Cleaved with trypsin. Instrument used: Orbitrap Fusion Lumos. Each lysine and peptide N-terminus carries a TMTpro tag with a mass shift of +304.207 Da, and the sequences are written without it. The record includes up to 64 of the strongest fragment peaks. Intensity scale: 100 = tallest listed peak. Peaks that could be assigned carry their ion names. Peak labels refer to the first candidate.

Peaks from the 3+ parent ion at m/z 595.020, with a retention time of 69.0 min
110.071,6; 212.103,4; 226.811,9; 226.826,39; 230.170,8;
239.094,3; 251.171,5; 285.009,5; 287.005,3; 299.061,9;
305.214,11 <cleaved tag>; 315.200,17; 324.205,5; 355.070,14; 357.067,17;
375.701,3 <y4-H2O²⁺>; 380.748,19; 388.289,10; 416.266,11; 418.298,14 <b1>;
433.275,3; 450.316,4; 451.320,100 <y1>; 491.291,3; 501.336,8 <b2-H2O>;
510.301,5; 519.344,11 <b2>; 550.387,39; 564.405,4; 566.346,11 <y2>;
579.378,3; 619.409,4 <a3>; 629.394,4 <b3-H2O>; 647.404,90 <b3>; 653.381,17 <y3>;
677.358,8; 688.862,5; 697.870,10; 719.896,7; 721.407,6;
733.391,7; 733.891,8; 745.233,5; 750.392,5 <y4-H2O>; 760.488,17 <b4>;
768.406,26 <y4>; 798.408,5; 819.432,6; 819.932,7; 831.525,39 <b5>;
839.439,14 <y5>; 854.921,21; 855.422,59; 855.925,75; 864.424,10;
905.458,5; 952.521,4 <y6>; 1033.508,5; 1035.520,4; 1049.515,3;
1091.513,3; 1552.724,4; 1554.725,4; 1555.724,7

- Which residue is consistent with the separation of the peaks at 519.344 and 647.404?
  Difference 128.060, in line with glutamine (Q) (residue mass 128.059).

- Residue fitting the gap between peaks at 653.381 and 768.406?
  Peak-to-peak difference 115.025; matches aspartate (D), residue mass 115.027.

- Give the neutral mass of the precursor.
  M = (m/z − 1.00728) × 3 = 1782.038 Da.

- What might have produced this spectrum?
  LTQIAIADSDK
Est. probability: 0.99